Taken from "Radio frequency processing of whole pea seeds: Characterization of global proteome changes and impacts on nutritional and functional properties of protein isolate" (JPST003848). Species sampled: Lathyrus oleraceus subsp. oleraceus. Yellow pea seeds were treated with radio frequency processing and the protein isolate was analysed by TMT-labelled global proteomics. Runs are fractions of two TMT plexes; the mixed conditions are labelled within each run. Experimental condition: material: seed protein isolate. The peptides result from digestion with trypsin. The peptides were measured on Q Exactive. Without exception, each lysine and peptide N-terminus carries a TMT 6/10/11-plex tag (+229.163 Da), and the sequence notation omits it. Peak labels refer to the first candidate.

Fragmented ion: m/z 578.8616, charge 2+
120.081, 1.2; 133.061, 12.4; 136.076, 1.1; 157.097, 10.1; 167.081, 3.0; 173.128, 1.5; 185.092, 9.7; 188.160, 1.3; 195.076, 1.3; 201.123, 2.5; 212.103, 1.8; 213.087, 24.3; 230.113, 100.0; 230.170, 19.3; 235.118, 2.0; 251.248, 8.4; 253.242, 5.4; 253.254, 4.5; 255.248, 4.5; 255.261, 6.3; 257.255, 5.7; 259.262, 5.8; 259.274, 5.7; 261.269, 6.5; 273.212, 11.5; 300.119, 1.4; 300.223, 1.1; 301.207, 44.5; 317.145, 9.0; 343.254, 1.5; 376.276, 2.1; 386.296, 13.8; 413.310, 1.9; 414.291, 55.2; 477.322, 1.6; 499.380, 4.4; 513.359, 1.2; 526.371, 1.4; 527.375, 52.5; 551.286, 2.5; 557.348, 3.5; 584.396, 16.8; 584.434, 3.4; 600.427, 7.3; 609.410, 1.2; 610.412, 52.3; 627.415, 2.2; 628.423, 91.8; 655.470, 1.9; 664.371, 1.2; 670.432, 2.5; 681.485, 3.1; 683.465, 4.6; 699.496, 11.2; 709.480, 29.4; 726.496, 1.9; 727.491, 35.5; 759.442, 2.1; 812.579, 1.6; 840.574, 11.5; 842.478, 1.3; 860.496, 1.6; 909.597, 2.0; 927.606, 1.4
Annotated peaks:
y1+ +N: 133.061
y2+ +P: 230.113
y3+ +S: 317.145
b1+ +A: 301.207
b2+ +I: 414.291
b3+ +L: 527.375
b4+ +T: 628.423
b5+ +V: 727.491
b6+ +L: 840.574
b7+ +S: 927.606
y2-H2O+: 212.103
y2-NH3+: 213.087
y3-NH3+: 300.119
b4-H2O+: 610.412
b5-H2O+: 709.480
b7-H2O+: 909.597
a1+: 273.212
a2+: 386.296
a3+: 499.380
a4+: 600.427
a5+: 699.496
a6+: 812.579
internal-SP-CO: 157.097
internal-SP-H2O: 167.081
internal-TV-CO: 173.128
internal-SP: 185.092
internal-TV: 201.123
intact tag: 230.170
Best candidate: AILTVLSPN (near certain)
Modified residues: only the fixed ones | Calculated monoisotopic mass: 1155.7066 Da | Intensity explained: 84% | Bond coverage: 8 of 8 | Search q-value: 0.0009 | Peptide ends: one end was not made by the enzyme | Order not shown by the fragments: none